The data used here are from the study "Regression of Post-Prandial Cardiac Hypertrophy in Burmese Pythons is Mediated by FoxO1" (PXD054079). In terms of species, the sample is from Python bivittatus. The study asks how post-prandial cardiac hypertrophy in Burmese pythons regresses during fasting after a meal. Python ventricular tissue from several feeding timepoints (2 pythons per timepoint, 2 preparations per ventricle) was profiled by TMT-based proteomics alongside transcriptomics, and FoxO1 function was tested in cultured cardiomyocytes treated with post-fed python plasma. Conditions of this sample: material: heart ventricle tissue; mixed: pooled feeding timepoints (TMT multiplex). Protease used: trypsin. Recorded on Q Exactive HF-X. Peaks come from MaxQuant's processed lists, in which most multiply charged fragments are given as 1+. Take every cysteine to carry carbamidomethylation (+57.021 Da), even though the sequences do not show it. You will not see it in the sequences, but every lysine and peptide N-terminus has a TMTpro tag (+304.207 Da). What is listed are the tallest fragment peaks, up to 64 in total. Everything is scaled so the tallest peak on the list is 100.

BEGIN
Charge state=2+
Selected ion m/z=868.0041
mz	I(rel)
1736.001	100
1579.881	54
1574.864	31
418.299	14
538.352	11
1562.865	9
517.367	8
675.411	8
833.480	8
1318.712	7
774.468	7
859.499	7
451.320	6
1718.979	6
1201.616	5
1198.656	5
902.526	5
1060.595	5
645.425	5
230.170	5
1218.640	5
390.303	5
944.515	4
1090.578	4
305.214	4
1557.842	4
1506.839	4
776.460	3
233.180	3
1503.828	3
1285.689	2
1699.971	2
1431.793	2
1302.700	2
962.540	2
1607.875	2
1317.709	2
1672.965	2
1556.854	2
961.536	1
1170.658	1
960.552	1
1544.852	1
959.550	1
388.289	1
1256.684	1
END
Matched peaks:
* 305.214 = cleaved tag
* 390.303 = a1
* 418.299 = b1
* 451.320 = y1
* 517.367 = b2
* 538.352 = y2
* 645.425 = b3
* 675.411 = y3
* 774.468 = b4
* 776.460 = y4
* 833.480 = y5
* 902.526 = b5
* 944.515 = y6-NH3
* 959.550 = b6
* 960.552 = b6 iso1
* 961.536 = y6
* 1060.595 = b7
* 1090.578 = y7
* 1201.616 = y8-NH3
* 1218.640 = y8
* 1317.709 = y9
Candidate: LVQEQGTHSK
Conf.: 0.99
Mods: only the fixed ones | Formula: C63[13C]14H129N17[15N]4O23 | Monoisotopic mass: 1733.9921 Da | Error: +0.9 ppm | Intensity explained: 30% | Backbone bonds with an ion: 9 of 9 | Measured neutral mass: 1733.994 Da | Stretches of unproven order: none